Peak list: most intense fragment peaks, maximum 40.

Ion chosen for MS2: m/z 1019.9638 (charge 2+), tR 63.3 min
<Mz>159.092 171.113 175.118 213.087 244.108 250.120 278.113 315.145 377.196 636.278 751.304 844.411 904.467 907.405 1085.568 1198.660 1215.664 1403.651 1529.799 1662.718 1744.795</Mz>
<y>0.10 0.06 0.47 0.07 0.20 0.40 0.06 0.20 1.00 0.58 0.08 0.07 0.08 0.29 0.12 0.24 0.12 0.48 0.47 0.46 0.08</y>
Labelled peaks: y1 +R = 175.118, y3 +AM = 377.196, y6 +GSD = 636.278, y7 +D = 751.304, y8 +R = 907.405, b2 +NY = 278.113, b12 = 1403.651, b15 +GSD = 1662.718, y16-NH3 = 1744.795, a2 = 250.120, internal PD = 213.087
Match: NYPDVSEVLDRDGSDAMR
ID confidence: 90%
PTMs: none | Formula: C83H131N25O33S | Theoretical neutral mass: 2037.9062 Da | Error: +3.4 ppm | Backbone bonds with an ion: 6 of 17 | Protein: Isoleucine--tRNA ligase (ileS, A0A4Y4B5N8) | Position in protein: 662-679 | Neutral mass: 2037.913 Da | Order not shown by the fragments: N1-Y2, P3-D10, G13-D15, A16-M17

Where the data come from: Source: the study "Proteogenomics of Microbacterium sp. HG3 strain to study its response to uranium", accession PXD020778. Source species: Microbacterium sp. Recorded for this sample: strain: HG3. The sample was digested using trypsin. The mass spectrometer used for acquisition was Q Exactive HF.